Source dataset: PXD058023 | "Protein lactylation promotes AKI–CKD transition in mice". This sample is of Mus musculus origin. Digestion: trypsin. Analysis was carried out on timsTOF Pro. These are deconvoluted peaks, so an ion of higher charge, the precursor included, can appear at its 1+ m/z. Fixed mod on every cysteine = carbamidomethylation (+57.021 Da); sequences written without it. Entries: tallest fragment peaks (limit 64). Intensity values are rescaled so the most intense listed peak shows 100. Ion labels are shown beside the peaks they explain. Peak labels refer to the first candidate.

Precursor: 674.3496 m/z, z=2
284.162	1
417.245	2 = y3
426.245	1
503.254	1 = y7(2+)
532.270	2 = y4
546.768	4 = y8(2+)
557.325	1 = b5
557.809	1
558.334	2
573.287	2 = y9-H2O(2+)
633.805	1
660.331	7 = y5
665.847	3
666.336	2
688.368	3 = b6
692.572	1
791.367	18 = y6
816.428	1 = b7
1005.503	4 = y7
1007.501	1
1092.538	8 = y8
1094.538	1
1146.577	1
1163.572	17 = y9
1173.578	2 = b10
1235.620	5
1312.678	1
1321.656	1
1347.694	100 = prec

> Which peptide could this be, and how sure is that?
1) LAASK[+86.0368]MQDELR	90%

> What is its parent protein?
Cingulin-like protein 1 (Cgnl1, Q6AW69), residues 1001 to 1011.

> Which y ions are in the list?
y3, y4, y5, y6, y7, y8 and y9.

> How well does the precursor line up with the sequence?
The theoretical value, m/z 674.3505, yields a relative error of -1.3 ppm.